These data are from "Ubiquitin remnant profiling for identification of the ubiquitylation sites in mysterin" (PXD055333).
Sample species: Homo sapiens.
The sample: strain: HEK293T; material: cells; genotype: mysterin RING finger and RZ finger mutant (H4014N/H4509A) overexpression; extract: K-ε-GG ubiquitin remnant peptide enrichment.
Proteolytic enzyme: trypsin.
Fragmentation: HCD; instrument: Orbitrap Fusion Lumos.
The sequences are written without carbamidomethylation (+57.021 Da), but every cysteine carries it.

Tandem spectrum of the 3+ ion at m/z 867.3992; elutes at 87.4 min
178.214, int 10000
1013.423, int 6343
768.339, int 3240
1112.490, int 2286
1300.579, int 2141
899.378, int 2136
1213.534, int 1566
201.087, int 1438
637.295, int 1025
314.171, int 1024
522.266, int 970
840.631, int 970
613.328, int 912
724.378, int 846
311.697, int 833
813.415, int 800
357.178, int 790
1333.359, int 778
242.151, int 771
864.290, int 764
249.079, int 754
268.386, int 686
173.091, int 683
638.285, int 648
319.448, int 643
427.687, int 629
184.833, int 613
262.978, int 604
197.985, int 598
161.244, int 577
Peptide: AEIQDMK[GG]QELSTVNMMDEFAR
P(correct): 0.99
Mods: a diglycine remnant of ubiquitin on K7 | Elemental formula: C107H174N30O39S3 | Theoretical neutral mass: 2599.1717 Da | Error: +1.6 ppm | Matched intensity: 55%
Explained peaks:
* 522.266 = y4
* 637.295 = y5
* 768.339 = y6
* 899.378 = y7
* 1013.423 = y8
* 1112.490 = y9
* 1213.534 = y10
* 1300.579 = y11
* 201.087 = b2
* 314.171 = b3
* 173.091 = a2
* 242.151 = IQ internal
* 357.178 = IQD internal
* 613.328 = K[GG]QEL internal